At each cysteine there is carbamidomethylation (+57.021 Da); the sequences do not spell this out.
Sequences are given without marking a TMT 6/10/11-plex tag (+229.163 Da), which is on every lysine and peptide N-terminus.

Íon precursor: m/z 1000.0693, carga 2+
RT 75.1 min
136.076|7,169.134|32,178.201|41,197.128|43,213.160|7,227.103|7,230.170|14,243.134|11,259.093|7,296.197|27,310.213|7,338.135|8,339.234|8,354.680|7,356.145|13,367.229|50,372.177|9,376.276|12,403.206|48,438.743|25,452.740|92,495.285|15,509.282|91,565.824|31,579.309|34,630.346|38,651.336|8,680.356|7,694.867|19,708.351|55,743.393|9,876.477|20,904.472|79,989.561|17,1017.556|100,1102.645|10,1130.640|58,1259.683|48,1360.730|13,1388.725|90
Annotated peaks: 367.23 = b1; 579.31 = b3; 708.35 = b4; 904.47 = b6; 1017.56 = b7; 1130.64 = b8; 565.82 = b8++; 1259.68 = b9; 630.35 = b9++; 1388.73 = b10; 694.87 = b10++; 743.39 = b11++; 339.23 = a1; 680.36 = a4; 876.48 = a6; 989.56 = a7; 1102.65 = a8; 1360.73 = a10; 169.13 = internal PV-CO; 197.13 = internal PV; 213.16 = internal VL; 227.10 = internal EP; 243.13 = internal LE; 259.09 = internal EE; 296.20 = internal PVV; 310.21 = internal PVL; 338.14 = internal EEP-H2O; 356.15 = internal EEP; 372.18 = internal LEE; 651.34 = internal PDEPVL; 230.17 = tag ion
Putative IDs: {"HPDEPVLLEEPVVLAL": "high"}
Theoretical neutral mass: 1998.1240 Da | Intensity explained: 72% | Source protein: Aldo-keto reductase family 1 member A1 (Akr1a1, Q9JII6) | Position in protein: 222-237 | Taxon: Mus musculus | Residues whose order the peaks leave open: P2-D3, P5-V6, V12-L16

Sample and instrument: Organism(s): Mus musculus. Recorded for this sample: run type: fraction series; material: liver; genotype: Hlcs floxed; time: 24 h fasted; tmt mix: eGFP-injected control and iCre-injected Hlcs liver knockout; fraction: 19. For digestion, trypsin was used. The measurements used Orbitrap Fusion Lumos as the mass spectrometer and HCD for fragmentation.